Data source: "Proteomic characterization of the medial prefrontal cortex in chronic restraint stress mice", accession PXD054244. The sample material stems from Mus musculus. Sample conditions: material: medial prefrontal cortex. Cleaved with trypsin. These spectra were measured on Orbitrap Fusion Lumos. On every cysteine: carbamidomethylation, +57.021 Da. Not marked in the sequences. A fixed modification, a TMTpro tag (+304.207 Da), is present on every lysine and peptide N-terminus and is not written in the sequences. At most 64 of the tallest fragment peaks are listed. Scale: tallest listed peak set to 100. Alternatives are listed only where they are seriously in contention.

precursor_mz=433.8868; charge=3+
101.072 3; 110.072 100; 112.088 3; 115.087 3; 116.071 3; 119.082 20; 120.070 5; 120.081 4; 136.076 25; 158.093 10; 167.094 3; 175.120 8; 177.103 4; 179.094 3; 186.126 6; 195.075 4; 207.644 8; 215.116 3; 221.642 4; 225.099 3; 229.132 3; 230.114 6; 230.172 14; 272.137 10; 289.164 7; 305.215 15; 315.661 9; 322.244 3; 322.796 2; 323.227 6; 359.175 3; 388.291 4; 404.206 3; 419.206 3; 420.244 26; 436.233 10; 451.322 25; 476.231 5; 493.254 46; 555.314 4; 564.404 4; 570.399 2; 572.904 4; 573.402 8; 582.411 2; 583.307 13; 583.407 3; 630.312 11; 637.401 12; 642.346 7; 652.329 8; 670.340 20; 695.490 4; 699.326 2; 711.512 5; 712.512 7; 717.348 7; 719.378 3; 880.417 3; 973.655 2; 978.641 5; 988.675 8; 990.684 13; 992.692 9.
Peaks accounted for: y1 175.120; y3 289.164; y4 436.233; y5 493.254; y6 630.312; y6^2 315.661; y7 717.348; y7^2 359.175; y8 880.417; b1 420.244; b2 583.307; b3 670.340; b4^2 404.206; y1-NH3 158.093; y2-NH3 215.116; y3-NH3 272.137; y4-NH3 419.206; y5-NH3 476.231; b3-H2O 652.329; a2 555.314; a3 642.346; int. SH 225.099; Imm-H 110.072; Imm-R-NH3 112.088; Imm-F 120.081; Imm-Y 136.076; intact tag 305.215
Potential peptides:
#1 DYSHGFGGR [very high, 99%]
PTMs: only the fixed ones | Formula: C51[13C]7H83N15[15N]2O17 | Theoretical neutral mass: 1298.6328 Da | Explained intensity: 62% | Bond coverage: 7 of 8 | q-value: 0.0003 | Species: Mus musculus